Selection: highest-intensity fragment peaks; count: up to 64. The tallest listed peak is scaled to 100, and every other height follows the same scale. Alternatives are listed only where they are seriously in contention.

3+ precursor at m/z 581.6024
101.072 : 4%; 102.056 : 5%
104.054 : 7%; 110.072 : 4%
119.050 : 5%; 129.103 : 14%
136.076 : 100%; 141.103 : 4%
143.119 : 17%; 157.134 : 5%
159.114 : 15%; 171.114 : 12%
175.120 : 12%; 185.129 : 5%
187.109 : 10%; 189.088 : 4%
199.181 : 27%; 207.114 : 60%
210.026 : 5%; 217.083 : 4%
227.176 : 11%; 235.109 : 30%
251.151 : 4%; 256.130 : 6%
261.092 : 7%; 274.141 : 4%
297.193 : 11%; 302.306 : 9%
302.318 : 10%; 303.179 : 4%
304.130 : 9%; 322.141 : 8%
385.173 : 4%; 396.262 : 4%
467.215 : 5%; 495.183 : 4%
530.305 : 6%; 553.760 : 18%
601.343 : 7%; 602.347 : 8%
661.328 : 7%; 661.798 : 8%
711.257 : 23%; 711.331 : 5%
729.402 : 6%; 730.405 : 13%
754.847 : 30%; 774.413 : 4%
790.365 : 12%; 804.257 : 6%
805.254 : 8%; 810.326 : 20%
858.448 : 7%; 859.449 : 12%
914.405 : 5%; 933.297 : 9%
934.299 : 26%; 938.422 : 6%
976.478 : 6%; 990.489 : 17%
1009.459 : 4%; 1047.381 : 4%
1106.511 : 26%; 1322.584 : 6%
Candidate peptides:
1. YASVSEPAKVSEC(cam)C(cam)R (confidence 0.99)
Modified residues: carbamidomethylation on C13 and carbamidomethylation on C14
Chemical formula: C71H115N21O26S2
Error: +5.2 ppm
Explained intensity: 59%
Backbone bonds with an ion: 11 of 14
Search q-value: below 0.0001
Species: Bos taurus
Residues the ladder does not order: S5-E6, S11-E12
Peak identities: 102.056 is imm E | 136.076 is imm Y | 159.114 is int(SV-CO) | 175.120 is y(1) | 187.109 is int(SV) | 189.088 is int(SE-CO) | 207.114 is a(2) | 217.083 is int(SE) | 235.109 is b(2) | 256.130 is int(SVS-H2O) | 274.141 is int(SVS) | 297.193 is int(PAK) | 304.130 is b(3)-H2O | 322.141 is b(3) | 385.173 is int(SEPA) | 396.262 is int(PAKV) | 495.183 is y(3) | 553.760 is y(9)++ | 661.798 is y(11)++ | 711.257 is y(5) | 711.331 is y(12)++ | 754.847 is y(13)++ | 790.365 is y(14)++ | 810.326 is y(6) | 938.422 is y(7) | 1009.459 is y(8) | 1106.511 is y(9) | 1322.584 is y(11)

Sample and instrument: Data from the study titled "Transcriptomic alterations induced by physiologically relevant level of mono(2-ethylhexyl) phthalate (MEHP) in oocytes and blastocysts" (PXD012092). Organism(s): Bos taurus. Recorded for this sample: material: in vitro matured oocytes (pool of 200). Proteins were proteolysed with trypsin. The experiment used Q Exactive as its mass spectrometer.